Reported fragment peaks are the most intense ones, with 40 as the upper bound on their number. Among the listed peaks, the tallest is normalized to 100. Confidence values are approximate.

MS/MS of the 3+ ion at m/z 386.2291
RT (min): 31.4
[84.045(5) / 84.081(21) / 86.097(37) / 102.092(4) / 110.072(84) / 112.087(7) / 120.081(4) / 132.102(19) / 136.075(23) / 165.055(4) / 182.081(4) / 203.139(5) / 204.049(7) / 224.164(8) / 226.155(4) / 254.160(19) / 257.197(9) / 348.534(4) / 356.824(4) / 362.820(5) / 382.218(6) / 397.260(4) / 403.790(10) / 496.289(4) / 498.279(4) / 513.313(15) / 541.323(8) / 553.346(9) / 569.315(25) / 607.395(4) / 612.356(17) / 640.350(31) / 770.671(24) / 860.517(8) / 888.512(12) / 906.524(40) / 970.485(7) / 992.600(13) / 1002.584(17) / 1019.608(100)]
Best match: HPELVRRHL
Confidence in the match: high, 85%
Share of listed intensity explained: 46% | Backbone bonds with an ion: 4 of 8 | From protein: KN motif and ankyrin repeat domain-containing protein 2 (KANK2, Q63ZY3) | Protein positions: 637-645 | Organism: Homo sapiens
Peak labels: 84.045 Imm-E-H2O; 86.097 Imm-L/I; 110.072 Imm-H; 112.087 Imm-R-NH3; 132.102 y1; 397.260 y6^2; 860.517 a7; 888.512 b7; 1002.584 y8-NH3; 1019.608 y8

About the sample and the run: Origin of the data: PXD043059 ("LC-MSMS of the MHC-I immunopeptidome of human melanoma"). The sample originates from Homo sapiens. Experimental condition: extract: MHC class I immunoprecipitated peptides. No digest: the peptides were measured without adding a protease. Acquisition was done on orbitrap.